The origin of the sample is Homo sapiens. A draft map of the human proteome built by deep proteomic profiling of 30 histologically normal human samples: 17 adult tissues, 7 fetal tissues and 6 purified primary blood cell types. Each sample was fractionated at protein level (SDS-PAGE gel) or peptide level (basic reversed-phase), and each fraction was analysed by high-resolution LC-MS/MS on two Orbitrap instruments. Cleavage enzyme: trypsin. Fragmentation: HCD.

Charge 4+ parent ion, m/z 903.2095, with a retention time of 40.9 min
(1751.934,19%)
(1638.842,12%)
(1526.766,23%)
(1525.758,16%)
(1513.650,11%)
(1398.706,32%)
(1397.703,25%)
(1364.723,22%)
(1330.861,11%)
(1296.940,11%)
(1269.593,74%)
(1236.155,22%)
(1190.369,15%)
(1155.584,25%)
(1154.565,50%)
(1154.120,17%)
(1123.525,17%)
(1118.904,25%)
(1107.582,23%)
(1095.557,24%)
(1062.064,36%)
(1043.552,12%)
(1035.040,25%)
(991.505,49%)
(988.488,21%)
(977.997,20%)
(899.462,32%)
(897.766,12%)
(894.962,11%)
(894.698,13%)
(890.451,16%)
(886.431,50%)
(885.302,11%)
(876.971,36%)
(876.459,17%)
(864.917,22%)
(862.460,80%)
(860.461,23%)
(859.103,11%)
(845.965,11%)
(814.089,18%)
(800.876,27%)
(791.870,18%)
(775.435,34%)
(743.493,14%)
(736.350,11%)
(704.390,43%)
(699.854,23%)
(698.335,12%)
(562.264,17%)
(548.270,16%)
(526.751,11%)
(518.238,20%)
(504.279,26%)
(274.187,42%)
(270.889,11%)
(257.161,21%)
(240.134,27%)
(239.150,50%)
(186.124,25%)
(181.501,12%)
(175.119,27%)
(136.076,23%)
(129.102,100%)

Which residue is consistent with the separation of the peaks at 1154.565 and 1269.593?
They sit 115.028 apart, and that matches aspartate (D) (residue mass 115.027).

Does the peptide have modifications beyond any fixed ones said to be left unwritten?
No modifications to list.

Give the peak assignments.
{"136.08": "imm Y", "175.12": "y1", "186.12": "int(GK)", "239.15": "b2-H2O", "240.13": "b2-NH3", "257.16": "b2", "274.19": "y2", "504.28": "y4", "526.75": "b9-NH3(2+)", "562.26": "b10-NH3(2+)", "704.39": "y6", "736.35": "b13-NH3(2+)", "775.44": "y7", "800.88": "b14-NH3(2+)", "862.46": "y8", "864.92": "b15-NH3(2+)", "876.46": "y15(2+)", "978.00": "b17-NH3(2+)", "991.51": "y9", "1123.53": "b10-NH3", "1154.12": "y20(2+)", "1154.57": "y10", "1269.59": "y11", "1397.70": "y12", "1398.71": "y12 M+1", "1525.76": "y13", "1526.77": "y13 M+1", "1638.84": "y14", "1751.93": "y15"}

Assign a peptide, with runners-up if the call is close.
QKASTHETWAYGKEQILLQKDYESASLTEVR
Assignment confidence: high, 99%